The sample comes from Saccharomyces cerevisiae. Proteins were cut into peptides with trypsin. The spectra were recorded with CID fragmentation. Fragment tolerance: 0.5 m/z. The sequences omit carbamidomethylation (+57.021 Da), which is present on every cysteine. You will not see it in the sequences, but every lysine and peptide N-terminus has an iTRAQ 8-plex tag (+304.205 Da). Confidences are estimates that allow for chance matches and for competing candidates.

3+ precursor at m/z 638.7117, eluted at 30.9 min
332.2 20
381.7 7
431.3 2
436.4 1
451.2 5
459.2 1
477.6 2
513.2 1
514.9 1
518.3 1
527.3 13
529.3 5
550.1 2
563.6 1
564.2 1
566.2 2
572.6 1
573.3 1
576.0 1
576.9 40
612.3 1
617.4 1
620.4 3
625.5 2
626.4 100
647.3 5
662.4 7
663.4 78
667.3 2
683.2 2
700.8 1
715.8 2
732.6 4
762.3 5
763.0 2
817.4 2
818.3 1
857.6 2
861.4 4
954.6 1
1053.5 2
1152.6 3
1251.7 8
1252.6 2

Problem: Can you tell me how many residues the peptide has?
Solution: A total of 12 residues.

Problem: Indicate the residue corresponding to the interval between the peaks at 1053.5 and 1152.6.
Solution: The peaks are 99.1 apart, matching valine (V) with residue mass 99.1.

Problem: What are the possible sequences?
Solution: SLTFSNVVVPDK
Chance of being right: 99%

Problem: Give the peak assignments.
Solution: b9^2 626.4, y3 663.4, b8^2 576.9, y3^2 332.2, b7^2 527.3, b9 1251.7, y4^2 381.7, y4 762.3, y1 451.2, b11^2 732.6, y5 861.4, b8 1152.6, y2 566.2, b7 1053.5, b9 M+1 1252.6

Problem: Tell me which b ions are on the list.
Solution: b7, b8, b9 and b11.

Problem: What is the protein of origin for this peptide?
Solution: Transcriptional modulator WTM1 (WTM1, Q12363), residues 37 to 48.

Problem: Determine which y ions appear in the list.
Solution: y1, y2, y3, y4 and y5.